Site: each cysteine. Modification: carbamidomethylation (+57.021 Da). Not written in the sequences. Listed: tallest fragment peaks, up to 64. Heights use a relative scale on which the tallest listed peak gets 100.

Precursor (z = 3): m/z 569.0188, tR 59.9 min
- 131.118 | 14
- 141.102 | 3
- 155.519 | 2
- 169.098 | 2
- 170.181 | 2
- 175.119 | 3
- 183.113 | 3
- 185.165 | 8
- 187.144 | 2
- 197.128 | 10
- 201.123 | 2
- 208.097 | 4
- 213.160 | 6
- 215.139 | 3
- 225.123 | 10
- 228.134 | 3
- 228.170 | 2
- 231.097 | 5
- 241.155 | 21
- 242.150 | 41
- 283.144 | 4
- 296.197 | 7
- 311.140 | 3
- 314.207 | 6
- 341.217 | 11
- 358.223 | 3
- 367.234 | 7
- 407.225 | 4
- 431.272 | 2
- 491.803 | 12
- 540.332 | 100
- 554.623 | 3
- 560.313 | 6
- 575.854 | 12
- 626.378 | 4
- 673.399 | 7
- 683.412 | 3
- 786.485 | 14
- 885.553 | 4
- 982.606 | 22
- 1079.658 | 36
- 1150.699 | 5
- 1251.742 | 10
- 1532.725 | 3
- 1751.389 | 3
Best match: IQVITAPPVIIEQKR, 99%
Formula: C78H137N21O21 | Monoisotopic mass: 1704.0298 Da | Error: +2.8 ppm | Explained intensity: 80% | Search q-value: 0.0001 | Organism: Mus musculus
Assignments: 141.102 -> internal AP-CO | 169.098 -> internal AP | 175.119 -> y1 | 185.165 -> internal VI-CO | 187.144 -> internal IT-CO | 197.128 -> internal PV | 213.160 -> internal VI | 215.139 -> internal IT | 225.123 -> b2-NH3 | 228.134 -> internal QV | 242.150 -> b2 | 296.197 -> internal VIT-H2O | 314.207 -> internal VIT | 341.217 -> b3 | 431.272 -> y3 | 491.803 -> y8++ | 540.332 -> y9++ | 560.313 -> y4 | 575.854 -> y10++ | 673.399 -> y5 | 786.485 -> y6 | 885.553 -> y7 | 982.606 -> y8 | 1079.658 -> y9 | 1150.699 -> y10 | 1251.742 -> y11

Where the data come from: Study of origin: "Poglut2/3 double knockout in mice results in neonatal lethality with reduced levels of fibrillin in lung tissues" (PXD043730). Organism: Mus musculus. The protein sample was treated with trypsin for digestion. Note that the data were acquired on Q Exactive with HCD fragmentation.